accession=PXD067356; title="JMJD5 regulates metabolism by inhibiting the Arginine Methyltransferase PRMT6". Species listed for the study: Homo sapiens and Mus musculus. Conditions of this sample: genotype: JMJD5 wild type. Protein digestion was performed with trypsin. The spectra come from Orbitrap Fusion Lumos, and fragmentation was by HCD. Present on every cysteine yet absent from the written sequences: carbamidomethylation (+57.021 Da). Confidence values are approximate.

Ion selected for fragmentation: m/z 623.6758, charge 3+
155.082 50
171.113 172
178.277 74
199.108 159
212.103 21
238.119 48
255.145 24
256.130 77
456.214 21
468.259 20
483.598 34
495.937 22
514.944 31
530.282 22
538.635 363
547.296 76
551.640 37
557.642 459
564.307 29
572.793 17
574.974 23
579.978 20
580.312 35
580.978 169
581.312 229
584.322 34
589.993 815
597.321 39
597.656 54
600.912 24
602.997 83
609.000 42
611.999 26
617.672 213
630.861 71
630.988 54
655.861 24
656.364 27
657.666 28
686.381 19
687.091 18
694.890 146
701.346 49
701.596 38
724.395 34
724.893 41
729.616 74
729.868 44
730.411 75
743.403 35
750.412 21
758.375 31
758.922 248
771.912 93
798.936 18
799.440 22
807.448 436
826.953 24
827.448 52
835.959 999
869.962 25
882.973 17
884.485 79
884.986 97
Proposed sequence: TPGPGAQSALRALARSGMK
P(correct): 0.90
PTMs: none
Molecular formula: C78H137N27O24S
Calculated mass: 1868.0050 Da
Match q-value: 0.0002
Observed mass: 1868.006 Da
Explained peaks: y12(2+) 630.861, y13(2+) 694.890, y14(2+) 730.411, y15(2+) 758.922, y16(2+) 807.448, y16(3+) 538.635, y17(2+) 835.959, y17(3+) 557.642, y18(2+) 884.485, y18(3+) 589.993, b2 199.108, b3 256.130, y13-NH3(2+) 686.381, y15-NH3(2+) 750.412, y16-NH3(2+) 798.936, y17-H2O(2+) 826.953, y17-NH3(2+) 827.448, b3-H2O 238.119, a2 171.113, precursor-H2O(3+) 617.672, internal PG 155.082, internal GPG 212.103, y16-NH3(2+) M+1 799.440, y18(2+) M+1 884.986